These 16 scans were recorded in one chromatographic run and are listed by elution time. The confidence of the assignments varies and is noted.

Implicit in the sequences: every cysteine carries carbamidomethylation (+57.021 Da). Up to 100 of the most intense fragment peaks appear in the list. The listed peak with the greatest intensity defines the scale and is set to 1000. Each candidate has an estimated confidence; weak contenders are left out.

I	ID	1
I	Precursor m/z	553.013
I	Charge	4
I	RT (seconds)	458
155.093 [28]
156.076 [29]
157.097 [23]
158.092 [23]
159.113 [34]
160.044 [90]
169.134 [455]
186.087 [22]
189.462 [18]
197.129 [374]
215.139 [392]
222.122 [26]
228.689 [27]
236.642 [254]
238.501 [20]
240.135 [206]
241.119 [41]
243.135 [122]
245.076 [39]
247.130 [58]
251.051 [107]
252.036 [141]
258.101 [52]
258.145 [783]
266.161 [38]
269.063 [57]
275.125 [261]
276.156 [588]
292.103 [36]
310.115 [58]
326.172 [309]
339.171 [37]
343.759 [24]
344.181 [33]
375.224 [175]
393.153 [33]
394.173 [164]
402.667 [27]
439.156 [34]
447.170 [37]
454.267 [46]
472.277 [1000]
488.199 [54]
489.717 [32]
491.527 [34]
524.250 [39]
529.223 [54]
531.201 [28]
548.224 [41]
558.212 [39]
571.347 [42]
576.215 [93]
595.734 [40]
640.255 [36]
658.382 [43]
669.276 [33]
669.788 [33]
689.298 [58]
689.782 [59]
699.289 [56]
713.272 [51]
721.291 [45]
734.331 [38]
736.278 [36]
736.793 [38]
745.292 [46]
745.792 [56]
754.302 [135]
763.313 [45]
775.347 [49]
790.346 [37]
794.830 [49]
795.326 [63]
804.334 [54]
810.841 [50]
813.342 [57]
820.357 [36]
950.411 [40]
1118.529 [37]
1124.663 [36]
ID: IEGDHHHHKDEDTSVPVEK
Certainty: very likely
Peak identities: int(VP-CO) (169.134); int(VP) (197.129); a2 (215.139); y4++ (236.642); b2 (243.135); int(DE) (245.076); int(HH-CO) (247.130); y2-H2O (258.145); int(HK) (266.161); int(HH) (275.125); y2 (276.156); int(GDH) (310.115); int(PVE) (326.172); y3 (375.224); int(EGDH) (439.156); y4-H2O (454.267); y4 (472.277); int(KDED) (488.199); y5 (571.347); y6 (658.382); b6 (689.298); b14-H2O++ (810.841); y10 (1118.529)

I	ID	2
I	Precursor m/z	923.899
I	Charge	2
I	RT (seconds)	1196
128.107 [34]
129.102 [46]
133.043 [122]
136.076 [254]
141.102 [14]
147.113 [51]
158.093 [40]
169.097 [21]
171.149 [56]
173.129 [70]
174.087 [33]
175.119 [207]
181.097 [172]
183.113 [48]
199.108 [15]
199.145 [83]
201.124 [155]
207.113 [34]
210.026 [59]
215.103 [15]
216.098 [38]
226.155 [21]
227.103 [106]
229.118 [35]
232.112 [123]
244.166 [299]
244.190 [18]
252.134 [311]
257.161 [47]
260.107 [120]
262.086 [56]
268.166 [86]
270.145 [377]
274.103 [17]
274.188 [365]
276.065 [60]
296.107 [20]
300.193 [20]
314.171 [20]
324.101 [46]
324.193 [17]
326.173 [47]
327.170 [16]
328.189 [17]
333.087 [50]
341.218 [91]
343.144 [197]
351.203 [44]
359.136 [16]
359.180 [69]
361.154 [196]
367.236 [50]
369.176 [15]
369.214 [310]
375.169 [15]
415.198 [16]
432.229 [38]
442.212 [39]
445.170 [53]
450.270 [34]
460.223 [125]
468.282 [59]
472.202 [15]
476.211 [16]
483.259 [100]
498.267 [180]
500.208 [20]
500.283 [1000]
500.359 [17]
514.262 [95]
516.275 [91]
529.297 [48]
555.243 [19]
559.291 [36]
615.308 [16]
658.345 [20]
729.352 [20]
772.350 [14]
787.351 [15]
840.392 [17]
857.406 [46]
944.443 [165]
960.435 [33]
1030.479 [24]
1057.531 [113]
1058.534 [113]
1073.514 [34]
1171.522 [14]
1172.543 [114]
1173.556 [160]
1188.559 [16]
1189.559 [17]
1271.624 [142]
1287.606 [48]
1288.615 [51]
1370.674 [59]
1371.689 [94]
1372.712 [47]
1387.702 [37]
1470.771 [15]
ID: YCDGSSFTGDVEAVDPK
Certainty: very likely
Peak identities: y1-H2O (129.102); immonium C(cam) (133.043); immonium Y (136.076); y1 (147.113); y2-H2O (226.155); y2 (244.166); a2 (296.107); b2 (324.101); y5 (529.297); y6 (658.345)

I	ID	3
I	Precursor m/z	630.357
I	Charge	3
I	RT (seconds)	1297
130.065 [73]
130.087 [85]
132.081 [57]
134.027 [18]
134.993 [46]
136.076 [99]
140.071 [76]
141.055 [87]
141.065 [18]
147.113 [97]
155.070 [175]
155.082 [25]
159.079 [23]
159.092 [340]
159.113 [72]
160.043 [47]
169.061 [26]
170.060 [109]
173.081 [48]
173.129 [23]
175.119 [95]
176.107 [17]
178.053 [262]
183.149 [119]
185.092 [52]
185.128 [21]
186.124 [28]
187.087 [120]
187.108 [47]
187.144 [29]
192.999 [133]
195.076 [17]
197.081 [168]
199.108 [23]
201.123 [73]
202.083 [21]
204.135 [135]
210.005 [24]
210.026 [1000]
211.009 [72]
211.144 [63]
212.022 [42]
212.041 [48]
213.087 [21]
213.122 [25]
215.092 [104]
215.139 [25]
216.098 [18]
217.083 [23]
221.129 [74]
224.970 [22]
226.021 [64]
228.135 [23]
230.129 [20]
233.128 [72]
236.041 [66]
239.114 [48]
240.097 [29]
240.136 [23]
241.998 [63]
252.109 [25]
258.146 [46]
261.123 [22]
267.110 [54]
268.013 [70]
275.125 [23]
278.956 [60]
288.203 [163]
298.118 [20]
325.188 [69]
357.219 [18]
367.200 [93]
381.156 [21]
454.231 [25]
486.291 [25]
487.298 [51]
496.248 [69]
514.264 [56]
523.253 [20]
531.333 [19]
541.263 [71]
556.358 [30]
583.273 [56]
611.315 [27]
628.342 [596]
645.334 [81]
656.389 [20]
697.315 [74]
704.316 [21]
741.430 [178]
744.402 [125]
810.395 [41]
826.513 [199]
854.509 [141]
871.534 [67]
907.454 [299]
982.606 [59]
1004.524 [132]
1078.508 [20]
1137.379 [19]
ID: RTVVGDLLKPLNSEYGK
Certainty: near certain
Peak identities: y1-NH3 (130.087); immonium Y (136.076); y1 (147.113); y2-H2O (186.124); y2-NH3 (187.108); y2 (204.135); int(PLN) (325.188); y3 (367.200); y8++ (454.231); b10-H2O++ (531.333); int(PLNSE) (541.263); y5 (583.273); b6-NH3 (611.315); b6 (628.342); y6 (697.315); b7 (741.430); y7 (810.395); a8 (826.513); b8 (854.509); y8 (907.454); b9 (982.606)

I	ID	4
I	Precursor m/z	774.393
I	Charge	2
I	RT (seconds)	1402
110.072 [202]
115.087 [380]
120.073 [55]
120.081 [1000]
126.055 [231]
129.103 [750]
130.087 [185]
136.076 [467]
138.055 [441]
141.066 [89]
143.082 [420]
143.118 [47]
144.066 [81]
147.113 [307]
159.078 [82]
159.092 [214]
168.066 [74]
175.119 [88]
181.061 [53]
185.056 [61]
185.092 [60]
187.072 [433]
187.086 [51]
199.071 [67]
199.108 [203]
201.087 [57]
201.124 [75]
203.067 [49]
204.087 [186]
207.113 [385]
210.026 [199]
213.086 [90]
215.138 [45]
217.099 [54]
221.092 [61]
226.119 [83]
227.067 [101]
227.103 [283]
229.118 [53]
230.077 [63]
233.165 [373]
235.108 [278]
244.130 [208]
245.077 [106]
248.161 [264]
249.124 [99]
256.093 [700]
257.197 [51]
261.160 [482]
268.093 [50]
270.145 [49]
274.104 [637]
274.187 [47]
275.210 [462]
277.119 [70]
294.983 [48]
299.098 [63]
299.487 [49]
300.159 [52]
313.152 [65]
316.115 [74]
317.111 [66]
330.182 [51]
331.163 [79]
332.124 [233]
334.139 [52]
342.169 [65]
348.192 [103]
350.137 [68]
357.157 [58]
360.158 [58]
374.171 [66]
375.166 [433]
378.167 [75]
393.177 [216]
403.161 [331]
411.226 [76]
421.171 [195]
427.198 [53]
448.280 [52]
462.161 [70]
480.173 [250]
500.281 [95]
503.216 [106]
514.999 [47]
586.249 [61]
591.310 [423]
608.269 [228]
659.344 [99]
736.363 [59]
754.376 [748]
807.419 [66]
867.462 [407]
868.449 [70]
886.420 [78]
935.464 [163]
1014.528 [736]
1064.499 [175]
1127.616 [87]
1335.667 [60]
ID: ADSFIFIYGGSDKK
Certainty: near certain
Peak identities: immonium F (120.081); y1-H2O (129.103); y1-NH3 (130.087); immonium Y (136.076); y1 (147.113); a2 (159.078); b2 (187.072); b3-H2O (256.093); y2-H2O (257.197); b3 (274.104); y2 (275.210); int(SDK-H2O) (313.152); int(GGSD) (317.111); int(SFI-H2O) (330.182); int(SDK) (331.163); int(DSF-H2O) (332.124); int(SFI) (348.192); int(DSF) (350.137); a4 (393.177); b4-H2O (403.161); b4 (421.171); y6 (591.310); y7-H2O (736.363); y7 (754.376); y8 (867.462); y9 (1014.528); y10 (1127.616)

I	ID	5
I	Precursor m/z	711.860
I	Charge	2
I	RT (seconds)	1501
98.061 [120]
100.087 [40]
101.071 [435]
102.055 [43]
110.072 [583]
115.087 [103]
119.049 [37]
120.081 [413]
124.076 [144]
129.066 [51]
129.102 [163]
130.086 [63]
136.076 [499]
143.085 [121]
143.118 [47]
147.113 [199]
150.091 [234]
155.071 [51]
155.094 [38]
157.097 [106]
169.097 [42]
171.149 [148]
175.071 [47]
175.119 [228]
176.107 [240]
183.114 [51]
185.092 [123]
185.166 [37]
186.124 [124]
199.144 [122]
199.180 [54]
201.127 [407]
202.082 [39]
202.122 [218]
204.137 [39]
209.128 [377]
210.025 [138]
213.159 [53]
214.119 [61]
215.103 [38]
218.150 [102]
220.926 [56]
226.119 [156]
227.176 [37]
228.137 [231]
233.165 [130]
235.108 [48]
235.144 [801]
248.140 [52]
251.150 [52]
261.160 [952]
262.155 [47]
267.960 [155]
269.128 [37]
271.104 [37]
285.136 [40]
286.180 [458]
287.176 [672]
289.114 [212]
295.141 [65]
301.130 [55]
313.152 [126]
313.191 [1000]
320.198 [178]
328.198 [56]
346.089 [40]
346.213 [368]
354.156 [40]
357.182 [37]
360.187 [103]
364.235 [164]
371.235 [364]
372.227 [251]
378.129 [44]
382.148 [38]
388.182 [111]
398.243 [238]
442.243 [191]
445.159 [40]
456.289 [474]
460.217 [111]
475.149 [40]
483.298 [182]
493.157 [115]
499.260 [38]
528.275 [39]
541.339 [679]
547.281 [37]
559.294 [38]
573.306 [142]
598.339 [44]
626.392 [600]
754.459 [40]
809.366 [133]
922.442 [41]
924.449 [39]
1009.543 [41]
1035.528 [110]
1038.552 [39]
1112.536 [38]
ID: SSNVLIFDDDVAK
Certainty: very likely
Peak identities: immonium F (120.081); y1-H2O (129.102); y1-NH3 (130.086); y1 (147.113); b2 (175.071); y2-NH3 (201.127); y2 (218.150); b3-H2O (271.104); b3 (289.114); a4 (360.187); b4 (388.182); y5 (547.281); y10-NH3++ (559.294); y7 (809.366); y8 (922.442); y9 (1035.528)

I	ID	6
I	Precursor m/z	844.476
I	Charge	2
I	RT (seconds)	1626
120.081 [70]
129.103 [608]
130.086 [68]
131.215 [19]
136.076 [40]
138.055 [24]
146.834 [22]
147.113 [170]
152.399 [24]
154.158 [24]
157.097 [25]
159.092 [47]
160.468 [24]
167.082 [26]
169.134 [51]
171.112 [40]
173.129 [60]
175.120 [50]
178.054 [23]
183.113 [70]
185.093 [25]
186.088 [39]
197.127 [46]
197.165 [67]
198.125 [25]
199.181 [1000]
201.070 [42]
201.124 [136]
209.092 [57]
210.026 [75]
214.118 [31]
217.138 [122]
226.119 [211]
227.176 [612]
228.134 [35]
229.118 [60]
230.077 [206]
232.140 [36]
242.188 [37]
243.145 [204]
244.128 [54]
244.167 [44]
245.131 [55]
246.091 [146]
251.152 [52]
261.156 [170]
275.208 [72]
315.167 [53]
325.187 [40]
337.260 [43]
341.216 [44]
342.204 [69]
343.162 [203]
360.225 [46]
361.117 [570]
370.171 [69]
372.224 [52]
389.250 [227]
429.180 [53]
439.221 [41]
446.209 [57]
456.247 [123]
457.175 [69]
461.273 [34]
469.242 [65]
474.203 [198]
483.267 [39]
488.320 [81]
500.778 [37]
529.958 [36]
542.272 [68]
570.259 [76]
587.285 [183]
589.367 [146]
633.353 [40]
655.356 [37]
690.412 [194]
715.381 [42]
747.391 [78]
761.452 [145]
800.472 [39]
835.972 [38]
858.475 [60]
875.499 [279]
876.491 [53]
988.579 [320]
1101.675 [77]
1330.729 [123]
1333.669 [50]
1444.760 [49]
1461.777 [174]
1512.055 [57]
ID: not identified

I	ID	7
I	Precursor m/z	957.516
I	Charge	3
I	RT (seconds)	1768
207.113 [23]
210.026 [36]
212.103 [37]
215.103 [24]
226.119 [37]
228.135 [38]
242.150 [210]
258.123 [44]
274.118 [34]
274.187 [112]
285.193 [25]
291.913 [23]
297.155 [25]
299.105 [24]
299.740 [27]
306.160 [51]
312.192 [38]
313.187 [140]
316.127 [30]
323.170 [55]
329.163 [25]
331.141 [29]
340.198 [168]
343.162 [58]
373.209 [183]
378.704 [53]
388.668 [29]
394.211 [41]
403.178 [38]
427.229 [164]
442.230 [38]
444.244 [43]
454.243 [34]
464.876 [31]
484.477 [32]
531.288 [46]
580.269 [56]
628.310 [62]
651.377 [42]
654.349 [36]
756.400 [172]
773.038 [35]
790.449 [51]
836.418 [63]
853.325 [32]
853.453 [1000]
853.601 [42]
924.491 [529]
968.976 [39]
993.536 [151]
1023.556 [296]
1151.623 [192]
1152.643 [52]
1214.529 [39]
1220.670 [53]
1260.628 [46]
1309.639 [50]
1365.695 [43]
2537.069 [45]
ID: AAVAWEPNKPLTVQDVQVAPPQAGEVR
Certainty: very likely
Peak identities: int(PN) (212.103); int(DV) (215.103); int(PQ) (226.119); int(VQ) (228.135); b3 (242.150); int(AW) (258.123); y2 (274.187); a4 (285.193); int(PQA) (297.155); int(PLT) (312.192); b4 (313.187); int(WE) (316.127); int(PPQ) (323.170); int(PNK) (340.198); int(VQD) (343.162); y7++ (378.704); int(APPQ) (394.211); y8++ (427.229); int(VQDV) (442.230); y5 (531.288); int(PPQAGE) (580.269); b6 (628.310); int(PLTVQD) (654.349); y7 (756.400); y8-NH3 (836.418); y8 (853.453); y9 (924.491); y10 (1023.556); y11 (1151.623)

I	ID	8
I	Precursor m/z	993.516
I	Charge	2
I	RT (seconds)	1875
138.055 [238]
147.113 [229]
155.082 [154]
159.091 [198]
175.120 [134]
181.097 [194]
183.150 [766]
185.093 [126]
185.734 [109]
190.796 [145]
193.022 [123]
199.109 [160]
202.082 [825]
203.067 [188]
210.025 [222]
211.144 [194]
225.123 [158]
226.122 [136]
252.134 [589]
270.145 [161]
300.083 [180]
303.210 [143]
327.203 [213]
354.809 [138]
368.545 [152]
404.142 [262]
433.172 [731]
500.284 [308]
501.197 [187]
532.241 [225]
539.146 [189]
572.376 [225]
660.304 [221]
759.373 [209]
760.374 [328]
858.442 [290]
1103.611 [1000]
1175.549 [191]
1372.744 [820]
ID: NSDSPLPTAPGYDVAGVVVK
Certainty: very likely
Peak identities: y1 (147.113); b2 (202.082); int(PTA-H2O) (252.134); int(PTA) (270.145); b3-NH3 (300.083); int(VAGV) (327.203); b4 (404.142); int(PGYD) (433.172); b5 (501.197); int(PGYDV) (532.241); y6 (572.376); y11 (1103.611); y14 (1372.744)

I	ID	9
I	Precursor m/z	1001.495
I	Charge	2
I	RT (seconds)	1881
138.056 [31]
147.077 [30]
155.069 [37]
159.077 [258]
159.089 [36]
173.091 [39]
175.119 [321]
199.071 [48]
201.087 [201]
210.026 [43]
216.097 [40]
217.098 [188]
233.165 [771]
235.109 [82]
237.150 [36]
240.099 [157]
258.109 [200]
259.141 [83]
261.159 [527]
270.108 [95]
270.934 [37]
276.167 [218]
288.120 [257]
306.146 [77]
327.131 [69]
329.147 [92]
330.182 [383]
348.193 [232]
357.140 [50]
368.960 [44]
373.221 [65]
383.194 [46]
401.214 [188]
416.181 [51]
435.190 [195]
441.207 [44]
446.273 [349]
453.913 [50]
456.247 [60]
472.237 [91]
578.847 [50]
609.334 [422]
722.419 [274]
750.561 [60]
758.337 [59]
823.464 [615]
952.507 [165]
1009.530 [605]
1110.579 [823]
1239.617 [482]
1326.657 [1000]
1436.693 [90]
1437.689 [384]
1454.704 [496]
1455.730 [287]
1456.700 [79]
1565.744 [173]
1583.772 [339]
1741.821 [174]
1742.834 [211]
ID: IFSAEQSETGETLYGLTR
Certainty: near certain
Peak identities: int(SA) (159.077); int(AE-CO) (173.091); y1 (175.119); int(AE) (201.087); int(QS) (216.097); int(FS-H2O) (217.098); a2 (233.165); int(FS) (235.109); int(EQ-H2O) (240.099); int(EQ) (258.109); y2-NH3 (259.141); b2 (261.159); int(SAE-H2O) (270.108); y2 (276.167); int(SAE) (288.120); int(FSA) (306.146); int(AEQ) (329.147); b3-H2O (330.182); b3 (348.193); b4-H2O (401.214); int(SAEQ) (416.181); int(FSAE) (435.190); y4 (446.273); y5 (609.334); y6 (722.419); y7 (823.464); y8 (952.507); y9 (1009.530); y10 (1110.579); y11 (1239.617); y12 (1326.657); y13-H2O (1436.693); y13-NH3 (1437.689); y13 (1454.704); y14-H2O (1565.744); y14 (1583.772); y16 (1741.821); y16 isotope (1742.834)

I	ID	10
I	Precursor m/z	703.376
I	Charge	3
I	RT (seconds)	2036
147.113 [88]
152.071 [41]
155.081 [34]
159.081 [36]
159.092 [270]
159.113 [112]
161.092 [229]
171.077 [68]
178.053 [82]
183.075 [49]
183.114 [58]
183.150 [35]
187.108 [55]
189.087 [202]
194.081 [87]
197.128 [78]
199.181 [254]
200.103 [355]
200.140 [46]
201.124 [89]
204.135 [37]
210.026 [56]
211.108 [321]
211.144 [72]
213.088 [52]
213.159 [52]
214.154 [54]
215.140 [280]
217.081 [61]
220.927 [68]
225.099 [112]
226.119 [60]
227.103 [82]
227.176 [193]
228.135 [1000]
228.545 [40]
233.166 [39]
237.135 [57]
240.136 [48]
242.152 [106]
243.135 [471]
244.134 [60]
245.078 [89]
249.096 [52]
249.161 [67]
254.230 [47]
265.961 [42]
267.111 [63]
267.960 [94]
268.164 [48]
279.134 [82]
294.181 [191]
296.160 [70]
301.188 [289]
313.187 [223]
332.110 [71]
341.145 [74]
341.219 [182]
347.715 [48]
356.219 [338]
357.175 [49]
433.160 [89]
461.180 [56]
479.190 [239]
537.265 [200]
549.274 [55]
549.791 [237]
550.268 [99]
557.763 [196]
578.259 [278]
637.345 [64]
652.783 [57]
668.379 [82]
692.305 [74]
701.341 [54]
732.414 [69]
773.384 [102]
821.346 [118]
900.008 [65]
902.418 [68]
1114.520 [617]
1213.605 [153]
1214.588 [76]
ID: VQLLEIAQVPDEHVNEFK
Certainty: very likely
Peak identities: y1 (147.113); a2 (200.140); b2-NH3 (211.108); b2 (228.135); y2 (294.181); int(IAQ) (313.187); b3 (341.219); int(LLE) (356.219); int(PDEH) (479.190); y4 (537.265); y9++ (557.763); int(PDEHV) (578.259); int(PDEHVN) (692.305); y9 (1114.520)

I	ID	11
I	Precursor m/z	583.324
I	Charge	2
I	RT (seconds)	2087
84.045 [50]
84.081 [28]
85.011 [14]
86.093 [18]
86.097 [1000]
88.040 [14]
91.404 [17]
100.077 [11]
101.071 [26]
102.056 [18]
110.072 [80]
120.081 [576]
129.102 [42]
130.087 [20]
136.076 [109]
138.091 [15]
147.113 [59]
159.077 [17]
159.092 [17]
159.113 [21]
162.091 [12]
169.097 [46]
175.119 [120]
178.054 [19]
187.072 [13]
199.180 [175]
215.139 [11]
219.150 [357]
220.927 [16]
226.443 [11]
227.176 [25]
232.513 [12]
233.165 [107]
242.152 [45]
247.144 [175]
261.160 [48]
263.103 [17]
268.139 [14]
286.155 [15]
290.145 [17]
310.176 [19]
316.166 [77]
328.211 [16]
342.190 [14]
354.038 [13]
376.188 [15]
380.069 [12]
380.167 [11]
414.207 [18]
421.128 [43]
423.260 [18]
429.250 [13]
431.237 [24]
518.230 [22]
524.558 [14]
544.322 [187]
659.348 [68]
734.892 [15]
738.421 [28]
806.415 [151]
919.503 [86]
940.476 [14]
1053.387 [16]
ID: VFIFDLQQR
Certainty: near certain
Peak identities: immonium Q-NH3 (84.045); immonium L/I (86.097); immonium D (88.040); immonium Q (101.071); immonium F (120.081); y1 (175.119); a2 (219.150); int(FI-CO) (233.165); int(LQ) (242.152); b2 (247.144); int(FI) (261.160); int(FD) (263.103); y2-NH3 (286.155); int(IFD) (376.188); y3-NH3 (414.207); y3 (431.237); y4 (544.322); y5 (659.348); y6 (806.415); y7 (919.503)

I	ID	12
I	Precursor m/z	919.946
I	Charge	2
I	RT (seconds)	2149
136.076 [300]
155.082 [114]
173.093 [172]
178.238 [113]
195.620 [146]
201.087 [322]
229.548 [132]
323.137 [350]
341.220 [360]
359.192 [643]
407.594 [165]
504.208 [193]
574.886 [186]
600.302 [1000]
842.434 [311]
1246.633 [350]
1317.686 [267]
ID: EAASYAFGSILEGPSPDK
Certainty: very likely
Peak identities: immonium Y (136.076); int(GP) (155.082); a2 (173.093); b2 (201.087); y3 (359.192); b5-H2O (504.208); y6 (600.302); y8 (842.434); y12 (1246.633); y13 (1317.686)

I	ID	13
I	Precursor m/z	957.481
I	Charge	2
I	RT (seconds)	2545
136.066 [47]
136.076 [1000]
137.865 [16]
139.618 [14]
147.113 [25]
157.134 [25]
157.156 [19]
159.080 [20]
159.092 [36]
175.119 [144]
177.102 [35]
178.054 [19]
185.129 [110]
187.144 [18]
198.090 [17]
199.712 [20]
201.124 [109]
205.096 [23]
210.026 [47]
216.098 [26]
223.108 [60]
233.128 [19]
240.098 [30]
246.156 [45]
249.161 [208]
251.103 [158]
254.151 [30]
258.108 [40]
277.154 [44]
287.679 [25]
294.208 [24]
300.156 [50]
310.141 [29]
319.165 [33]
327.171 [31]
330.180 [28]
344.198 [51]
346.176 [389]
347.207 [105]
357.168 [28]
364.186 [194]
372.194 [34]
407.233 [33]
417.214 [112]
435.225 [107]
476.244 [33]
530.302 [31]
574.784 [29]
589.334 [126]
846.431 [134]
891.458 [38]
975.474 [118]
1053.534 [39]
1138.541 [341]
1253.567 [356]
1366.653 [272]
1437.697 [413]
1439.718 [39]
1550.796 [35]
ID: LSYIALDYEQELETAR
Certainty: near certain
Peak identities: immonium Y (136.076); int(IA-CO) (157.134); y1 (175.119); int(IA) (185.129); b2 (201.124); int(SY-CO) (223.108); int(EQ-H2O) (240.098); y2 (246.156); int(YI-CO) (249.161); int(SY) (251.103); int(EQ) (258.108); int(YI) (277.154); int(ALD) (300.156); y3-NH3 (330.180); b3-H2O (346.176); y3 (347.207); b3 (364.186); int(SYIA) (435.225); y4 (476.244); b5-H2O (530.302); y5 (589.334); y7 (846.431); y8 (975.474); y9 (1138.541); y10 (1253.567); y11 (1366.653); y12 (1437.697); y13 (1550.796)

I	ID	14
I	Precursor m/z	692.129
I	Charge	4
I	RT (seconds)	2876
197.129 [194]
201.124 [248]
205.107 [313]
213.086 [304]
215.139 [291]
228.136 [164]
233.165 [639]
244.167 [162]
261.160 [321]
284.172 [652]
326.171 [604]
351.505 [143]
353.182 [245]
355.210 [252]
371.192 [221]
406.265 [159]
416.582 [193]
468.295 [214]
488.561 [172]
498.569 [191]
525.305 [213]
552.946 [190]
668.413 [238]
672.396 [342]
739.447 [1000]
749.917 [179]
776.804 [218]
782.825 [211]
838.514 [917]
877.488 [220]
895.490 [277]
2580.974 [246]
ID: ELQAKPDLIVGNYSDGNIVASLLAHK
Certainty: very likely
Peak identities: int(SL) (201.124); int(PD) (213.086); a2 (215.139); int(NI) (228.136); y2 (284.172); int(PDL) (326.171); b3-H2O (353.182); y3 (355.210); b3 (371.192); y4 (468.295); y6 (668.413); y7 (739.447); y8 (838.514); b8-H2O (877.488); b8 (895.490)

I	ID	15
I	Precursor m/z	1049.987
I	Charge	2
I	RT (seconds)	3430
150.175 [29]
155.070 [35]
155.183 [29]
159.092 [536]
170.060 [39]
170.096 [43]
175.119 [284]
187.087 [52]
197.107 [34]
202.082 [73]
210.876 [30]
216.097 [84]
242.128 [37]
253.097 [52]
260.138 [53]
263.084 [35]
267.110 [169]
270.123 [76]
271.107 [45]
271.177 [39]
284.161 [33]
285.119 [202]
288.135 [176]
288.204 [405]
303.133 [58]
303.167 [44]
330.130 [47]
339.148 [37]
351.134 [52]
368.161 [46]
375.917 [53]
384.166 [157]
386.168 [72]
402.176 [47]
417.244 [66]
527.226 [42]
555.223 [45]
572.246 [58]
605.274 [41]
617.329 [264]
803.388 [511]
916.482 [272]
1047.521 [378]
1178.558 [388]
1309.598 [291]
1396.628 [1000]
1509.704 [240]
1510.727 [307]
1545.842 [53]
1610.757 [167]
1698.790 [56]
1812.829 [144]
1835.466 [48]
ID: WTNSTISMMMLGEAEEIR
Certainty: near certain
Peak identities: immonium W (159.092); y1 (175.119); int(NS) (202.082); int(TN) (216.097); a2 (260.138); b2-H2O (270.123); y2-NH3 (271.177); int(TNS-H2O) (285.119); b2 (288.135); y2 (288.204); int(TNS) (303.133); int(EAE) (330.130); b3-H2O (384.166); b3 (402.176); y3 (417.244); b5-H2O (572.246); y5 (617.329); y7 (803.388); y8 (916.482); y9 (1047.521); y10 (1178.558); y11 (1309.598); y12 (1396.628); y13 (1509.704); y14 (1610.757)

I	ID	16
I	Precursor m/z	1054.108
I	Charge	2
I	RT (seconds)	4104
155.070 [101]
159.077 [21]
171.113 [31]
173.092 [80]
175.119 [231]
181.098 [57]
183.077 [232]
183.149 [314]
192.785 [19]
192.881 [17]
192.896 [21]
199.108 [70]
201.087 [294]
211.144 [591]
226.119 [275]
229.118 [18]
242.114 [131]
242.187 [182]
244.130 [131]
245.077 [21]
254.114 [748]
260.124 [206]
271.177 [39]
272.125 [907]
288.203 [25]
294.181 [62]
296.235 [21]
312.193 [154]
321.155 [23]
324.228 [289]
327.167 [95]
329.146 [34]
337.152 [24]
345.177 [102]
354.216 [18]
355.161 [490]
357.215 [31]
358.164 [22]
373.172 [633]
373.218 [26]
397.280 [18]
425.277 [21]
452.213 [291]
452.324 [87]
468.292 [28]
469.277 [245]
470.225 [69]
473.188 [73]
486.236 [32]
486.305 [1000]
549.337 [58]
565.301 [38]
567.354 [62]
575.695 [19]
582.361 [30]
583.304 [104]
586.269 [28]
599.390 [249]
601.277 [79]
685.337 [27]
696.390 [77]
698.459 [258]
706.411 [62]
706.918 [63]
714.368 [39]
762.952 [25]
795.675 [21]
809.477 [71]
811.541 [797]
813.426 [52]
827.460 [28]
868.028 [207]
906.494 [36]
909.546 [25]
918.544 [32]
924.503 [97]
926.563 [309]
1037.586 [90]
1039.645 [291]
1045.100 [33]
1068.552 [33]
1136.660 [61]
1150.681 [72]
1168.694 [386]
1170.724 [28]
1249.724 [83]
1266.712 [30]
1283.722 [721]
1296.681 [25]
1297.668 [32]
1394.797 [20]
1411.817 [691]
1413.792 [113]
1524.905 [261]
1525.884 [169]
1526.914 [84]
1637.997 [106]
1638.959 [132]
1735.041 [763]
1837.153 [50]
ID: [Acetyl]-ASATPLLKDELDIVIPTIR
Certainty: near certain
Peak identities: int(SA) (159.077); int(TP-CO) (171.113); a2 (173.092); y1 (175.119); int(TP-H2O) (181.098); b2-H2O (183.077); int(PL-CO) (183.149); int(TP) (199.108); b2 (201.087); int(PL) (211.144); int(LD) (229.118); int(SAT-H2O) (242.114); int(LK) (242.187); a3 (244.130); int(DE) (245.077); b3-H2O (254.114); int(SAT) (260.124); y2-NH3 (271.177); b3 (272.125); y2 (288.203); int(TPL-H2O) (294.181); int(TPL) (312.193); int(PLL) (324.228); a4 (345.177); b4-H2O (355.161); int(LKD) (357.215); int(DEL) (358.164); b4 (373.172); int(TPLL) (425.277); b5-H2O (452.213); int(PLLK) (452.324); y4-H2O (468.292); y4-NH3 (469.277); b5 (470.225); int(DELD) (473.188); y4 (486.305); b6-H2O (565.301); int(PLLKD) (567.354); y5-NH3 (582.361); b6 (583.304); y5 (599.390); b7 (696.390); y6 (698.459); y12++ (706.411); y12++ isotope (706.918); y13++ (762.952); y7 (811.541); y15++ (868.028); y8-NH3 (909.546); y16++ (918.544); y8 (926.563); y9 (1039.645); precursor-H2O++ (1045.100); b10 (1068.552); y10-H2O (1150.681); y10 (1168.694); y11-NH3 (1266.712); y11 (1283.722); b12 (1296.681); y12-NH3 (1394.797); y12 (1411.817); y13 (1524.905); y14 (1637.997); y15 (1735.041)

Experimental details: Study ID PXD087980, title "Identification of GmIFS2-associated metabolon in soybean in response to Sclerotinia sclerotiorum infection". Source species: Glycine max. The study looks for proteins that associate with soybean isoflavone synthase 2 (GmIFS2) in stems infected with Sclerotinia sclerotiorum, to characterise the isoflavonoid metabolon linked to glyceollin biosynthesis. GmIFS2-YFP transgenic plants were pulled down with anti-GFP beads and compared with wild-type extracts spiked with recombinant YFP, with three biological replicates per group. Experimental condition: strain: Williams 82; material: stem; genotype: GmIFS2-YFP transgenic; treatment: Sclerotinia sclerotiorum infection; extract: anti-GFP co-immunoprecipitation. Proteolytic enzyme: trypsin. Instrument used: Q Exactive.